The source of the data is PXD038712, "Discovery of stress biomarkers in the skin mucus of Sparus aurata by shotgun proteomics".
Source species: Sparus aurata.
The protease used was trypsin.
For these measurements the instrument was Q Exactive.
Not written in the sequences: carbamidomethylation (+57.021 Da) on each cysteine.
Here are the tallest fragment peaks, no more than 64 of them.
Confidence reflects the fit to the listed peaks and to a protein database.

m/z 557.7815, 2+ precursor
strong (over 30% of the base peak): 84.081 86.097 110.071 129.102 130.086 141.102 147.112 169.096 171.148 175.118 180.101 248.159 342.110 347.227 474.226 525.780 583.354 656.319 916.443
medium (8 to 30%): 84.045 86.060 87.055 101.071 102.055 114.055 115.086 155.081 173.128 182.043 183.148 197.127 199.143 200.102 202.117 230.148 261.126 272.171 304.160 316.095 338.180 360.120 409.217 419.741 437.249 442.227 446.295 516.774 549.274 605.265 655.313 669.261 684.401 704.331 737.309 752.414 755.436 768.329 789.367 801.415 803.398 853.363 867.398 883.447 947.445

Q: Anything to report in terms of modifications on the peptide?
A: Yes: cyclisation to pyroglutamate on the N-terminus and oxidation on M3.

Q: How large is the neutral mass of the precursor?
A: The neutral mass is 1113.548 Da, from (m/z − 1.00728) × 2.

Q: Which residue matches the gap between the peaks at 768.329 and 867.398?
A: Between the peaks lies a gap of 99.069, matching valine (V), for which the residue mass is 99.068.

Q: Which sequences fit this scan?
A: [Gln->pyro-Glu]-QTM[Oxidation]ATHVVTK 99%

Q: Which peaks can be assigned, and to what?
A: 84.045 -> a1+, 84.081 -> immonium K-NH3, 101.071 -> immonium Q, 110.071 -> immonium H, 129.102 -> y1-H2O+, 130.086 -> y1-NH3+, 147.112 -> y1+, 230.148 -> y2-H2O+, 248.159 -> y2+, 338.180 -> THV internal, 342.110 -> b3-H2O+, 347.227 -> y3+, 360.120 -> b3+, 409.217 -> ATHV internal, 437.249 -> THVV internal, 446.295 -> y4+, 525.780 -> precursor-CH4SO++, 583.354 -> y5+, 605.265 -> b6-CH4SO+, 669.261 -> b6+, 684.401 -> y6+, 704.331 -> b7-CH4SO+, 755.436 -> y7+, 768.329 -> b7+, 803.398 -> b8-CH4SO+, 867.398 -> b8+

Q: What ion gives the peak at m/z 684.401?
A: You are looking at y6+ at m/z 684.401, which corresponds to the last 6 residues (THVVTK), charge 1+.

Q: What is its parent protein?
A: Neoverrucotoxin subunit beta-like (LOC115571480, A0A671Y352), residues 131 to 140.

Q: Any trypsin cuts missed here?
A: No missed cleavages.

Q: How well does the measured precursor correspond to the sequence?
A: The calculated m/z is 557.7817, so the error is -0.4 ppm.